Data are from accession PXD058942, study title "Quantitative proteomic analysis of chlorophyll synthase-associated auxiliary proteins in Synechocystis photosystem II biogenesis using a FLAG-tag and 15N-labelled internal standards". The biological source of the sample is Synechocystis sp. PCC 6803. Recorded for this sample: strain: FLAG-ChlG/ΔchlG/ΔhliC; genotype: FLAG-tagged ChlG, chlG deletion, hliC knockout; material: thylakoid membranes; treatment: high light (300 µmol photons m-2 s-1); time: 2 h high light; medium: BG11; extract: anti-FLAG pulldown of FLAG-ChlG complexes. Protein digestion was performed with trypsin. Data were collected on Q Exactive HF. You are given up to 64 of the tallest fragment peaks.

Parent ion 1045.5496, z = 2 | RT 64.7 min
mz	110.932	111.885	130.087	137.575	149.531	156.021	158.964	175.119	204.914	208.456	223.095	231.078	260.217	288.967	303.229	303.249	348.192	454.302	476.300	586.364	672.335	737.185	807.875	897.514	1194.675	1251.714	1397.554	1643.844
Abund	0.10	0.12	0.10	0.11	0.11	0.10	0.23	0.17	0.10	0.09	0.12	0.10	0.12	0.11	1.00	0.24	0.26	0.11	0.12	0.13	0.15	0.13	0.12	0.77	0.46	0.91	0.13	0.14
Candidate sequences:
#1 TVFVSSSMGPSIPVDINALR (very likely)
Error: -1.5 ppm
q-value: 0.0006
Protein match: Large ribosomal subunit protein uL1 (rplA, P36236)
Measured neutral mass: 2089.085 Da
Residues the ladder does not order: T1-F3, S5-M8, P10-I12, P13-D15, I16-L19
Fragment matches: 175.119 = y1, 348.192 = b3, 586.364 = y5, 897.514 = y8, 1194.675 = y11, 1251.714 = y12, 1643.844 = y16